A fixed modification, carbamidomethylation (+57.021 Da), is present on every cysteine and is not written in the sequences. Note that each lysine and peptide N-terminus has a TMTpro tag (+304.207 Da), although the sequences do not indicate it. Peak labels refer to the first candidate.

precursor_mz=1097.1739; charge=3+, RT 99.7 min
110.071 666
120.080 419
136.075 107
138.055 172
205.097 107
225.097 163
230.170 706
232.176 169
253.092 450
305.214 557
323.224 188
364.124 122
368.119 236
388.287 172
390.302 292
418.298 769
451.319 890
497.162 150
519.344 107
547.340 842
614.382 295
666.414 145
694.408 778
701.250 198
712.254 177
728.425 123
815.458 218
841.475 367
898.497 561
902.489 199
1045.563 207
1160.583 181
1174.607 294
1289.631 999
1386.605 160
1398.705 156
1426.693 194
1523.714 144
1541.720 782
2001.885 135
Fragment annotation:
451.32  y1
614.38  y2
728.43  y3
815.46  y4
902.49  y5
1160.58  y9
418.30  b1
547.34  b2
694.41  b3
841.48  b4
898.50  b5
1045.56  b6
1174.61  b7
1289.63  b8
1426.69  b9
1541.72  b10
1523.71  b10-H2O
390.30  a1
519.34  a2
666.41  a3
1398.71  a9
205.10  internal FG
225.10  internal DH-CO
253.09  internal DH
368.12  internal DHD
497.16  internal EDHD
110.07  imm H
120.08  imm F
136.08  imm Y
305.21  whole tag
Peptide call: LEFFGFEDHDETGGDEGGSGSSNYK
Match probability: 0.99
Competing matches: none in contention
PTMs: only the fixed ones
Theoretical neutral mass: 3288.4980 Da
Precursor mass error: +0.6 ppm
Explained intensity: 84%
Cleavages seen: 16 of 24
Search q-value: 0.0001
Protein: Wings apart-like protein homolog (Wapl, Q65Z40)
Position in protein: 434-458
Organism: Mus musculus
Order taken from the database: E11-E16, G17-G20

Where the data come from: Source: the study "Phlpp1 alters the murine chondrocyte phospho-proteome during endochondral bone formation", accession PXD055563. Sample species: Mus musculus. Experimental condition: material: chondrocytes; extract: total protein (unenriched); fraction: 12. Digestion was done with trypsin. Note that the instrument was Orbitrap Fusion Lumos.